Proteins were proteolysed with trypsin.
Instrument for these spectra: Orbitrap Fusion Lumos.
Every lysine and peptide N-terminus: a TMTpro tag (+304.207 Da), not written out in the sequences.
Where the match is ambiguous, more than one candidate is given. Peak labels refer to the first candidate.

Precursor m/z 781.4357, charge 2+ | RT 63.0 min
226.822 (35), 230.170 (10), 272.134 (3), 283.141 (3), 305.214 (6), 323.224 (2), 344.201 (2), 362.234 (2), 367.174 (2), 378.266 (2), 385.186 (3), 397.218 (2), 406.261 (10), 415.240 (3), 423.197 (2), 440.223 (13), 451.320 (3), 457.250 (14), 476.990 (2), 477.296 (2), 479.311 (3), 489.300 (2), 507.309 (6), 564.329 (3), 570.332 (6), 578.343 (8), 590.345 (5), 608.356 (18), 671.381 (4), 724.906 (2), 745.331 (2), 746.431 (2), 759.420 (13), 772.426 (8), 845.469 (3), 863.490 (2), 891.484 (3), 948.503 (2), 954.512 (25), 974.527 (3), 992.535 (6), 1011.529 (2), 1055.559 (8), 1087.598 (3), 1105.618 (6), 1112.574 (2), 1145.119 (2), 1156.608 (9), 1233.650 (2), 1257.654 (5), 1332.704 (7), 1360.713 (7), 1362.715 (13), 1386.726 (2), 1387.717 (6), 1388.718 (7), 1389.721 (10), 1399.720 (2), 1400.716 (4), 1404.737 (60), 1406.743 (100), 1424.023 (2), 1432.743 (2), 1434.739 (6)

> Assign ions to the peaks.
m/z 457.250: y4
m/z 570.332: y5
m/z 671.381: y6
m/z 954.512: y8
m/z 1055.559: y9
m/z 1156.608: y10
m/z 406.261: b1
m/z 507.309: b2
m/z 608.356: b3
m/z 891.484: b5
m/z 992.535: b6
m/z 1105.618: b7
m/z 272.134: y2-NH3
m/z 440.223: y4-NH3
m/z 489.300: b2-H2O
m/z 590.345: b3-H2O
m/z 974.527: b6-H2O
m/z 1087.598: b7-H2O
m/z 378.266: a1
m/z 479.311: a2
m/z 863.490: a5
m/z 772.426: precursor-H2O++
m/z 283.141: int(PAN)
m/z 367.174: int(TPW-H2O)
m/z 385.186: int(TPW)
m/z 305.214: intact tag

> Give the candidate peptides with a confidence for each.
TTTPWTLPANR (firm)

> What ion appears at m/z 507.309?
The m/z 507.309 peak is b2, meaning the first 2 residues (TT), charge 1+.